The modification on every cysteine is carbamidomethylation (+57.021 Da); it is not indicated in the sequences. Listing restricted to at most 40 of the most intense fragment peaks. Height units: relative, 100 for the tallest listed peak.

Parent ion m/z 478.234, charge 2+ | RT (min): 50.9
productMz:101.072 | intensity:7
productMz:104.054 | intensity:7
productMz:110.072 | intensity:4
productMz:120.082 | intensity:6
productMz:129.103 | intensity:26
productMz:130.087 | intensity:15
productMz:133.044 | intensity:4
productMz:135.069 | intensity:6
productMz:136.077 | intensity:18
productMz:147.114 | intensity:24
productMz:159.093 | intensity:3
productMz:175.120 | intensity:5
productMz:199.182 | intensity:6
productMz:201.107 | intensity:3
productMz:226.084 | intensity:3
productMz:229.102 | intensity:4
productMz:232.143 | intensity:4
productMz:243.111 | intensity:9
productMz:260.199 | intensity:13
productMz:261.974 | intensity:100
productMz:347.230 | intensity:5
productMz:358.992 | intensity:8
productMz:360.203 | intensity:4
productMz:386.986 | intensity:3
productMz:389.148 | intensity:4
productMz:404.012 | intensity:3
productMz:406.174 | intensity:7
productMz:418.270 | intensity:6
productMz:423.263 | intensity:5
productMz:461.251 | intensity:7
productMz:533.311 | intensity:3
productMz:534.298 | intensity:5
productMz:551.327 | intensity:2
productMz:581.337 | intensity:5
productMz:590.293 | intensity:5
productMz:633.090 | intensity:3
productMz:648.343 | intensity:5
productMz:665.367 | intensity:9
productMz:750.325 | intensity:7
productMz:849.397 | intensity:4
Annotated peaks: 101.072 -> a1+, 104.054 -> imm. M, 129.103 -> y1-H2O+, 130.087 -> y1-NH3+, 136.077 -> imm. Y, 147.114 -> y1+, 226.084 -> b2-H2O+, 260.199 -> y2+, 347.230 -> y3+, 418.270 -> y4+, 581.337 -> y5+
Proposed peptide: QDMYASLK
Reliability: 0.99
Theoretical neutral mass: 954.4481 Da
Intensity explained: 35%
Bonds covered: 5 of 7
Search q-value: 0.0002
Precursor neutral mass: 954.453 Da
Looks chimeric with: LLKPMVCETGQR, charge 3, m/z 477.92; its peaks: 175.120 -> y1+, 360.203 -> y3+, 461.251 -> y4+, 590.293 -> y5+, 750.325 -> y6+, 849.397 -> y7+

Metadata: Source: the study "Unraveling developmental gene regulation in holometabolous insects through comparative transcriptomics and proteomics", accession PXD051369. The sample is from Bombyx mori. Recorded for this sample: material: whole animal; time: egg, freshly laid (white); stage: egg. The sample was digested using trypsin. Instrument: Orbitrap Exploris 480; fragmentation: HCD.